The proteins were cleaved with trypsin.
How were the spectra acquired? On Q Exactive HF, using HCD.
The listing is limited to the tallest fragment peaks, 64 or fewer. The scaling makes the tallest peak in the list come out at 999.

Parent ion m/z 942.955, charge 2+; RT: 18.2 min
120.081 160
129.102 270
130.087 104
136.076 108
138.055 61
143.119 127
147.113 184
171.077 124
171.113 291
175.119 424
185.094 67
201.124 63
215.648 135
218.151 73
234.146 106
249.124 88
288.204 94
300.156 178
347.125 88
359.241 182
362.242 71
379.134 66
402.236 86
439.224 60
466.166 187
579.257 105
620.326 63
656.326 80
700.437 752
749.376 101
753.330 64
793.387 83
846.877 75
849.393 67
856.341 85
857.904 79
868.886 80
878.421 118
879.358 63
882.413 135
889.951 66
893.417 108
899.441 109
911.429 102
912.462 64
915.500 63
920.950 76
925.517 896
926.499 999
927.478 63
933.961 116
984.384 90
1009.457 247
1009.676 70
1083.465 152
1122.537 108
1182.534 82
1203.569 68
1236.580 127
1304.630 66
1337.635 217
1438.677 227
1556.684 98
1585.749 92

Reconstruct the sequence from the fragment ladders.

The neutral mass is 1883.895 Da for the 2+ precursor at m/z 942.955.

With water plus a proton (19.018) as the starting point, the y ladder from the C-terminus reads:
y1 147.113: +128.095 = K
y2 234.146: +87.033 = S
y3 362.242: +128.096 = K
y5 620.326: +258.084 = a mass that would fit E + E
y6 749.376: +129.050 = E
y7 878.421: +129.045 = E
y8 1009.457: +131.036 = M
y9 1122.537: +113.080 = L/I
y10 1236.580: +114.043 = N
y11 1337.635: +101.055 = T
y12 1438.677: +101.042 = T
y13 1585.749: +147.072 = F
Delta mass, final y ion to intact peptide (MH+): 299.15 = possibly L/I + W (order not shown)

b ladder, read from the N-terminal end, beginning with a proton (1.007):
b2 171.113: +170.106 = possibly A + V, or G + L/I (order not shown)
b3 300.156: +129.043 = E

That gives [gap 170.106]EFTTNLMEE[gap 258.084]KSK; these steps do not settle the rest. Read L as L or I.

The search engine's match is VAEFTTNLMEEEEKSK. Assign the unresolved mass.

VA accounts for the 170.106 gap (calc. 170.106).
EE accounts for the 258.084 gap (calc. 258.085).
Total: 1883.882 Da calculated, 1883.895 Da from the precursor.

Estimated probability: 0.90
Annotation:
mz,ion
120.081,immonium F
129.102,y1-H2O
130.087,y1-NH3
143.119,a2
147.113,y1
171.113,b2
234.146,y2
300.156,b3
362.242,y3
620.326,y5
749.376,y6
793.387,y13++
849.393,y14-NH3++
857.904,y14++
878.421,y7
893.417,y15++
933.961,prec-H2O++
1009.457,y8
1122.537,y9
1236.580,y10
1337.635,y11
1438.677,y12
1585.749,y13